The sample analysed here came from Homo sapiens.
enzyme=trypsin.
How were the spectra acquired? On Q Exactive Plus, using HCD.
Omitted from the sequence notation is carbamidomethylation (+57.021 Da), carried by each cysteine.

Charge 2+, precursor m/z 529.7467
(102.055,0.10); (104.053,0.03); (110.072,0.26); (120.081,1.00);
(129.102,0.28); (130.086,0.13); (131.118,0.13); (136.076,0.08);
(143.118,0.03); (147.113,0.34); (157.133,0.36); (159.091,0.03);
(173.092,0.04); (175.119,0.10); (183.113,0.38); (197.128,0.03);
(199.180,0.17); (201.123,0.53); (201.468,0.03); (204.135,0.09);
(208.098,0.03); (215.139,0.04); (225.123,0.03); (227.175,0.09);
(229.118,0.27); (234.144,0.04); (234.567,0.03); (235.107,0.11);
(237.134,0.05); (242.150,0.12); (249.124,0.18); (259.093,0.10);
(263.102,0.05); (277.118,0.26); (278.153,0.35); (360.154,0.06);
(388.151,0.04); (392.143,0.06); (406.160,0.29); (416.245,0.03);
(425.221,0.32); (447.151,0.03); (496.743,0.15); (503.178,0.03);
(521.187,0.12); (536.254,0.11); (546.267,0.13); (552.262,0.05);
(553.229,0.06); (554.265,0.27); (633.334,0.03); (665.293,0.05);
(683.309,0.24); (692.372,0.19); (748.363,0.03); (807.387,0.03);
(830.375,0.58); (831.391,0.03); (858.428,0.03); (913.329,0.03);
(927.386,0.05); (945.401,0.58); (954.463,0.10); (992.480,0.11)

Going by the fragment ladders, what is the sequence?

The precursor m/z of 529.7467 at charge 2+ translates to a neutral mass of 1057.479 Da.

Series: y; read from: C-terminus; start: water plus a proton (19.018):
y1 147.113: +128.095 = K
y2 278.153: +131.040 = M
y3 425.221: +147.068 = F
y4 554.265: +129.044 = E
y5 683.309: +129.044 = E
y6 830.375: +147.066 = F
y7 945.401: +115.026 = D
From the final y ion to the whole peptide (MH+): 113.09 = L/I

Result: LDFEEFMK, 1057.479 Da (calculated). The masses do not tell L from I, so that choice is not read from the ladders.

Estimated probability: 0.99
Annotated peaks: 102.06 (imm(E)); 104.05 (imm(M)); 120.08 (imm(F)); 129.10 (y1-H2O+); 130.09 (y1-NH3+); 147.11 (y1+); 201.12 (a2+); 229.12 (b2+); 235.11 (internal DF-CO); 249.12 (internal FE-CO); 259.09 (internal EE); 263.10 (internal DF); 277.12 (internal FE); 278.15 (y2+); 388.15 (internal FEE-H2O); 392.14 (internal DFE); 406.16 (internal FEE); 425.22 (y3+); 521.19 (internal DFEE); 536.25 (y4-H2O+); 553.23 (internal FEEF); 554.27 (y4+); 665.29 (y5-H2O+); 683.31 (y5+); 830.38 (y6+); 927.39 (y7-H2O+); 945.40 (y7+)